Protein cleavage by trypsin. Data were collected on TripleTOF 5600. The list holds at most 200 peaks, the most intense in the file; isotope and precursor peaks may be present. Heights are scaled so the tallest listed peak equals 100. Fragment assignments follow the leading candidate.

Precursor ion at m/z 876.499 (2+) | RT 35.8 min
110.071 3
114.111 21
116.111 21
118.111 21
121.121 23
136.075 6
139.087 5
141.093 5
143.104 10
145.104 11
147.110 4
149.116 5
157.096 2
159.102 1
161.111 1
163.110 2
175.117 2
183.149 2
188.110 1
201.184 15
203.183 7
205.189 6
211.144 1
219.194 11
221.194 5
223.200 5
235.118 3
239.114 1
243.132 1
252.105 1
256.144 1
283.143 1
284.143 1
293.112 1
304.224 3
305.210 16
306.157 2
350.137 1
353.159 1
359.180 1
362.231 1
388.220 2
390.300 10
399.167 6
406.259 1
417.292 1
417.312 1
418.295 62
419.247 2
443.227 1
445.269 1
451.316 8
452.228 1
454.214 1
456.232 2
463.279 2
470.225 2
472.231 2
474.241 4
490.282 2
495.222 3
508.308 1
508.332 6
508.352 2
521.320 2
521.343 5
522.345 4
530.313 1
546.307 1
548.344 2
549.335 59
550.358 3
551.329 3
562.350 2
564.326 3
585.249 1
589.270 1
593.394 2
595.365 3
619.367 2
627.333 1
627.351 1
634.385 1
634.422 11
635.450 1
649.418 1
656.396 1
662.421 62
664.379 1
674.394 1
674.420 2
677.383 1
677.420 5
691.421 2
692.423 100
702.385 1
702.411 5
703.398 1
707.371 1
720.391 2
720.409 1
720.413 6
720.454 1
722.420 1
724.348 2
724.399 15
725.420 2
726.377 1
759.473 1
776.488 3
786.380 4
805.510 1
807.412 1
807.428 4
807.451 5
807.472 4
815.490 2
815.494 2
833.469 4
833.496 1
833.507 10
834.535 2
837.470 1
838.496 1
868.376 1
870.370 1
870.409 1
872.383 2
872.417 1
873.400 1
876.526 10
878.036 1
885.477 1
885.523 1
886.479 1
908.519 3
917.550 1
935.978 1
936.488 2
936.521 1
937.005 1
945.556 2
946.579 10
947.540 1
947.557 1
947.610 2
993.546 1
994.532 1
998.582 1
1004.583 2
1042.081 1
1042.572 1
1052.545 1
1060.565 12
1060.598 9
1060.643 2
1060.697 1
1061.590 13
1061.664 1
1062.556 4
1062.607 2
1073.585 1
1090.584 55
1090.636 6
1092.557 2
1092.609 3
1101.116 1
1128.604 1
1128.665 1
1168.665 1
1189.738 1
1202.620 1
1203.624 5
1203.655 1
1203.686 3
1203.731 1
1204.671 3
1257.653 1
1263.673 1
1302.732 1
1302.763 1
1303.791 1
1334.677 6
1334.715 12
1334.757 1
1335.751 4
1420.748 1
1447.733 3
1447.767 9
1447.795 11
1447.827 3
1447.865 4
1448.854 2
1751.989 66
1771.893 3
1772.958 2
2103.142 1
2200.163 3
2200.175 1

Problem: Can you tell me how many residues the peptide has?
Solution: Peptide length = 10 residues.

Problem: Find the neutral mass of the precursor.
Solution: Neutral mass: 1750.983 Da; formula: (m/z − 1.00728) × 2.

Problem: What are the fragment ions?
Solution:
mz,ion
692.423,y4
1751.989,precursor
418.295,b1
662.421,b3
549.335,b2
1090.584,y7
121.121,reporter ion
116.111,reporter ion
114.111,reporter ion
118.111,reporter ion
305.210,tag ion
1060.565,b6
1334.715,y9
634.422,a3
390.300,a1
451.316,y1
508.332,y2
399.167,internal PWD
521.343,a2
807.451,y5
1203.686,y8
595.365,y3
674.420,y4-H2O
183.149,internal LP-CO
945.556,b5
211.144,internal LP
993.546,y6
759.473,b4

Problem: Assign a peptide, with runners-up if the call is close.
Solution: (+304.21)-IMLPWDPSGK(+304.21), 99%